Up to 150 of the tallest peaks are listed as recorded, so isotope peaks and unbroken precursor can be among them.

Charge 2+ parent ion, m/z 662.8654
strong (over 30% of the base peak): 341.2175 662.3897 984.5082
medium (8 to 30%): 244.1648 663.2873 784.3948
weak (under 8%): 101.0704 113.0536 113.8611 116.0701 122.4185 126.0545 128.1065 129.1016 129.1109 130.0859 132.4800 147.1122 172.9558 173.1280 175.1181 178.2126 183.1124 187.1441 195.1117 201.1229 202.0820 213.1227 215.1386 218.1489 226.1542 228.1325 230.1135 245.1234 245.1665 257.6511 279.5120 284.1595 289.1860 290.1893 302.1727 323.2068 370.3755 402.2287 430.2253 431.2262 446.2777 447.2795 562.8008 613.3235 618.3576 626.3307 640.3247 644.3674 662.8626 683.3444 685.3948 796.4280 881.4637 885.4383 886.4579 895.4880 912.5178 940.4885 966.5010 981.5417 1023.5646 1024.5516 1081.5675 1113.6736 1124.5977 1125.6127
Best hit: VTTGAVRPSDPPK
ID confidence: secure, 99%
PTMs: none | Chemical formula: C57H97N17O19 | Monoisotopic mass: 1323.7147 Da | Matched intensity: 59% | Backbone bonds with an ion: 9 of 12 | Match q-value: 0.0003 | Neutral mass: 1323.716 Da
Fragment matches:
m/z 147.1122: y1
m/z 244.1648: y2
m/z 341.2175: y3
m/z 640.3247: y6
m/z 796.4280: y7
m/z 895.4880: y8
m/z 1023.5646: y10
m/z 1124.5977: y11
m/z 562.8008: y11 2+
m/z 613.3235: y12 2+
m/z 201.1229: b2
m/z 302.1727: b3
m/z 430.2253: b5
m/z 685.3948: b7
m/z 984.5082: b10
m/z 1081.5675: b11
m/z 129.1016: y1-H2O
m/z 130.0859: y1-NH3
m/z 226.1542: y2-H2O
m/z 323.2068: y3-H2O
m/z 183.1124: b2-H2O
m/z 284.1595: b3-H2O
m/z 966.5010: b10-H2O
m/z 173.1280: a2
m/z 662.8626: prec 2+
m/z 195.1117: int PP
m/z 228.1325: int GAV
m/z 230.1135: int TGA
m/z 245.1665: y2 isotope

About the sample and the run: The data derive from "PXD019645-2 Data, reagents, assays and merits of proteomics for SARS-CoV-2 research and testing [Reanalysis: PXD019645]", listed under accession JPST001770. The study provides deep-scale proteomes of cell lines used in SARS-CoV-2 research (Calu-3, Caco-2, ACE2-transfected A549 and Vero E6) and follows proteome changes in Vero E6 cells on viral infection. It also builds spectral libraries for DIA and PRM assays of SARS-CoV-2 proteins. Proteins were digested with trypsin. Instrument = Orbitrap Fusion Lumos.